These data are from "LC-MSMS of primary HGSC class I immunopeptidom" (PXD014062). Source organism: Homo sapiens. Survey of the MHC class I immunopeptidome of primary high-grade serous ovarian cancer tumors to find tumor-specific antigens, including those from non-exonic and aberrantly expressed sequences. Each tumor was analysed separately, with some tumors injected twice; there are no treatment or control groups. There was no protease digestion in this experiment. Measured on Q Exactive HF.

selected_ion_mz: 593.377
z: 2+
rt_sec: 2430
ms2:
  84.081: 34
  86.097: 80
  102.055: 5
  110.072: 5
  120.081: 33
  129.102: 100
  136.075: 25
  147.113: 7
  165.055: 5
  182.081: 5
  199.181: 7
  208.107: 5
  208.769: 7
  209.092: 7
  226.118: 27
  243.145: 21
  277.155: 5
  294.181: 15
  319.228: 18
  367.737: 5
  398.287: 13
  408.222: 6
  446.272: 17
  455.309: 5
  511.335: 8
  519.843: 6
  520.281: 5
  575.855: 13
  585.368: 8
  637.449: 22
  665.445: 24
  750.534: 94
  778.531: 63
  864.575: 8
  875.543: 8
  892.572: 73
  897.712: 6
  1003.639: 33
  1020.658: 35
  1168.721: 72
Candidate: RLKGPLLNKF
Probability correct: 0.99
Alternatives: none
PTMs: none
Monoisotopic mass: 1184.7394 Da
Bonds covered: 6 of 9
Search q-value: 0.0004
From protein: Complement C3 (C3, P01024)
Location: 1201-1210
Marked peaks: a7 750.534; imm. L/I 86.097; b8 892.572; b7 778.531; b9 1020.658; imm. K-NH3 84.081; imm. F 120.081; b9-NH3 1003.639; b6 665.445; a6 637.449; internal NK 243.145; y2 294.181; b3 398.287; b8-NH3 875.543; a8 864.575; y3 408.222; b4 455.309; y2-NH3 277.155